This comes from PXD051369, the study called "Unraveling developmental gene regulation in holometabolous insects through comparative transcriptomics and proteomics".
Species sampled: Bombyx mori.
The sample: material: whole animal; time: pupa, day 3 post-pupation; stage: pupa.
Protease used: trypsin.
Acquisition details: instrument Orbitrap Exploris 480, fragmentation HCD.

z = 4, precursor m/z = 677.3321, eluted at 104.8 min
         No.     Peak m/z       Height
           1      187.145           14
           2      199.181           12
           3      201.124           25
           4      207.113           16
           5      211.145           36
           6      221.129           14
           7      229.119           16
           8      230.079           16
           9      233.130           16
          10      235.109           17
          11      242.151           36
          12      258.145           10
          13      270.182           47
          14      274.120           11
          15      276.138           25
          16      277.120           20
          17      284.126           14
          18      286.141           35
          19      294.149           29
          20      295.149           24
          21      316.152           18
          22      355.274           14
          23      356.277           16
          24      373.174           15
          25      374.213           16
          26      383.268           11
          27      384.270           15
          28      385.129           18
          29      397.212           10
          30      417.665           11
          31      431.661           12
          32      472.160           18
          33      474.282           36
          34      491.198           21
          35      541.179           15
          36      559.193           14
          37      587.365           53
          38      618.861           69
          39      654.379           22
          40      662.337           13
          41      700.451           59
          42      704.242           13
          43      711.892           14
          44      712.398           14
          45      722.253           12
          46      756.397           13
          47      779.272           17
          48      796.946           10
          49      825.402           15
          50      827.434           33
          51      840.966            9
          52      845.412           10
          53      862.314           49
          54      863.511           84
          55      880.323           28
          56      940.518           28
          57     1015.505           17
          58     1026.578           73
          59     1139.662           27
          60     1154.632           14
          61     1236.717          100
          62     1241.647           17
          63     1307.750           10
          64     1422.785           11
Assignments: 474.282 y3 +NK(cam)R, 587.365 y4 +I, 700.451 y5 +L, 863.511 y6 +Y, 1026.578 y7 +Y, 1139.662 y8 +L, 1236.717 y9 +P, 618.861 y9^2, 1307.750 y10 +A, 654.379 y10^2, 1422.785 y11 +D, 711.892 y11^2, 796.946 y13^2 +GL, 385.129 b3 +SC(cam)H, 472.160 b4 +S, 559.193 b5 +S, 722.253 b6 +Y, 779.272 b7 +G, 880.323 b8 +T, 541.179 b5-H2O, 704.242 b6-H2O, 862.314 b8-H2O, 431.661 b8-H2O^2, 201.124 int LD-CO, 207.113 int FS-CO, 211.145 int PL, 229.119 int LD, 235.109 int FS, 258.145 int SGL, 284.126 int DAP, 286.141 int GLD, 373.174 int SGLD, 397.212 int LDAP, 712.398 y11^2 isotope
Best match: SC(cam)HSSYGTFSGLDAPLYYLINK(cam)R
Conf.: 0.70